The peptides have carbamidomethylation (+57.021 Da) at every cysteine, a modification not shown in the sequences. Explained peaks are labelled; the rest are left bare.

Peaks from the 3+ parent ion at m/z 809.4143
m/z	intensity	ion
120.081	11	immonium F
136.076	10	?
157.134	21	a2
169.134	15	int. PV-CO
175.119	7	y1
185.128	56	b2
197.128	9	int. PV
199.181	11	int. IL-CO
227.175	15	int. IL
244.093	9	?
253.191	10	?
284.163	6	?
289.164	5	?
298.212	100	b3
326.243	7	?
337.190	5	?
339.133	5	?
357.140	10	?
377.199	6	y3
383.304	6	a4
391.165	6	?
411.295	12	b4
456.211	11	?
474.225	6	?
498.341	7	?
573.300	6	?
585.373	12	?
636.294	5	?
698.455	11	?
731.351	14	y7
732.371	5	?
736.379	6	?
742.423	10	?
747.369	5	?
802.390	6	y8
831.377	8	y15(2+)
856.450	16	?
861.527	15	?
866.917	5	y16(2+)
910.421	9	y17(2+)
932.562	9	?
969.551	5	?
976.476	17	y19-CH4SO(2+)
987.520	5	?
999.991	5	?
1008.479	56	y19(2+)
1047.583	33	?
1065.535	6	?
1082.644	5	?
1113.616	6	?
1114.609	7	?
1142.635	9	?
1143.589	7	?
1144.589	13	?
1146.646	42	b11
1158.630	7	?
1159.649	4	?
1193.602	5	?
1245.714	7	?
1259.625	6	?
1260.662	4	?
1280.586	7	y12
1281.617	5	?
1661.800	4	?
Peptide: AILLPVSAPFHSMLM[+15.9949]APAADAMR, fair, 70%; or AILLPVSAPFHSM[+15.9949]LMAPAADAMR, speculative, 30%
The peaks do not settle the modification site.
Taxon: Rhizobium johnstonii

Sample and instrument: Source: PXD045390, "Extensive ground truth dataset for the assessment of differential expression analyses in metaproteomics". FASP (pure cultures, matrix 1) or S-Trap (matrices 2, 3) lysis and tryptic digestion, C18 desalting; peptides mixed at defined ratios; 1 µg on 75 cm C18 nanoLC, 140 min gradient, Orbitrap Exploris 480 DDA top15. Protein cleavage by trypsin. For these measurements the instrument was Orbitrap Exploris 480 and fragmentation was done by HCD.